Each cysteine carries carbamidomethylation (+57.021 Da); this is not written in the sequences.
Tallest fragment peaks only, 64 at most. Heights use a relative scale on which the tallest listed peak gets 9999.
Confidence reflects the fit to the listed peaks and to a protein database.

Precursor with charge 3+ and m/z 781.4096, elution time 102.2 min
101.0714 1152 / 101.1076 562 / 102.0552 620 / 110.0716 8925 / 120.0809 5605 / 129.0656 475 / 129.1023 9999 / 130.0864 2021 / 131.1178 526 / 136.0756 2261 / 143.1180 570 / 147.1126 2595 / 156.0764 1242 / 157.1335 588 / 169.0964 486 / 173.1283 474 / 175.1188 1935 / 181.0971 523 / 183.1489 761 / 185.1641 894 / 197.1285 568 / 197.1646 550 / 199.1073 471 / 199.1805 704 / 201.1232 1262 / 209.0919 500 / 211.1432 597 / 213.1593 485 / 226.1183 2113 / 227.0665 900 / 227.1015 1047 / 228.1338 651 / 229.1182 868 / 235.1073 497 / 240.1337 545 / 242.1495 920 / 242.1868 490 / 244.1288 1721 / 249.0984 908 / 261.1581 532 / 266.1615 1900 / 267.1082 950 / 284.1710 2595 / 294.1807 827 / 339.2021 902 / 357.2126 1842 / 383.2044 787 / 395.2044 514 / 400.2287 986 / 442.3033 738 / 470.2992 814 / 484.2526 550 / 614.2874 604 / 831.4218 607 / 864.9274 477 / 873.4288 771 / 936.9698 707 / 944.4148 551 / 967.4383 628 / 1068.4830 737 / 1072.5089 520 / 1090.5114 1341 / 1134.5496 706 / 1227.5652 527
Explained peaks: 147.11 is y1; 284.17 is y2; 484.25 is y4; 831.42 is y7; 1090.51 is y10; 1227.57 is y11; 614.29 is y11 2+; 936.97 is y16 2+; 244.13 is b2; 357.21 is b3; 470.30 is b4; 129.10 is y1-H2O; 130.09 is y1-NH3; 266.16 is y2-H2O; 395.20 is y3-H2O; 1072.51 is y10-H2O; 226.12 is b2-H2O; 227.10 is b2-NH3; 339.20 is b3-H2O; 864.93 is b15-NH3 2+; 101.11 is a1; 442.30 is a4; 201.12 is int DI-CO; 229.12 is int DI; 235.11 is int SF; 242.15 is int LQ; 242.19 is int IK; 249.10 is int EH-H2O; 261.16 is int FL; 267.11 is int EH; 101.07 is imm. Q; 102.06 is imm. E; 110.07 is imm. H; 120.08 is imm. F
Ranking:
1) KDIIKFLQEHGSDSFLAEHK (0.90)
PTMs: none | Precursor error: +0.1 ppm | Organism: Homo sapiens

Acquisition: Species of origin: Homo sapiens. Sample conditions: strain: ZR-75-1; material: cultured breast cancer cells; health: breast carcinoma cell line; method: label-free LC-MS/MS, Q Exactive. The protease used was trypsin. Precursors were fragmented using HCD.